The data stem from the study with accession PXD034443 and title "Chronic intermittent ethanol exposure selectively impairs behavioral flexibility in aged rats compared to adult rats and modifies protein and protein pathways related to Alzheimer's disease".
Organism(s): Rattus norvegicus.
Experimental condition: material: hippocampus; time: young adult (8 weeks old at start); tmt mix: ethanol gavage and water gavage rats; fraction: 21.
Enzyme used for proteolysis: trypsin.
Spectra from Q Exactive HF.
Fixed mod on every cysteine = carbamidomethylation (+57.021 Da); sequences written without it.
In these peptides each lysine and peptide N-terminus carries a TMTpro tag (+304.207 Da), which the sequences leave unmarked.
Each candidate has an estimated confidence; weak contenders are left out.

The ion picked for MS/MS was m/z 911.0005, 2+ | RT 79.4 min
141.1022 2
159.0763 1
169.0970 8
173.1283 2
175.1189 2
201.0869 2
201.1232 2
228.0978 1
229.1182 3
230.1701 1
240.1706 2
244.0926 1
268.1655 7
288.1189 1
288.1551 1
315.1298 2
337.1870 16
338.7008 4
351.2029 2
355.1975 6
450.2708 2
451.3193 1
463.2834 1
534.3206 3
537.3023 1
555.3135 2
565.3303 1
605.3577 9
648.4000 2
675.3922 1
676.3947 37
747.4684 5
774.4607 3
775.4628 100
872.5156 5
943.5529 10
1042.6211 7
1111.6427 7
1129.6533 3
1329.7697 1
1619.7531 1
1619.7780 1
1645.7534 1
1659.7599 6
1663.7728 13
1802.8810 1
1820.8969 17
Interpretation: GTAAAVPAVSISSSAEV
Match probability: 99%
Other possibilities: none
Molecular formula: C72[13C]7H134N18[15N]2O28; Share of listed intensity explained: 74%; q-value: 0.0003; From protein: Dedicator of cytokinesis 10 (Dock10, A0A8I6ADN8); Species: Rattus norvegicus; Observed mass: 1819.986 Da
Fragment ions: internal PA-CO (141.1022), internal SA (159.0763), internal PA (169.0970), internal SI-CO (173.1283), internal AE (201.0869), internal SI (201.1232), y(2)-H2O (229.1182), internal AVP (268.1655), internal SAE (288.1189), internal SIS (288.1551), internal PAVS (355.1975), b(2) (463.2834), b(3) (534.3206), internal PAVSIS (555.3135), b(4) (605.3577), a(5) (648.4000), b(5) (676.3947), a(6) (747.4684), b(6) (775.4628), b(7) (872.5156), b(8) (943.5529), b(9) (1042.6211), b(10)-H2O (1111.6427), b(10) (1129.6533), b(12) (1329.7697)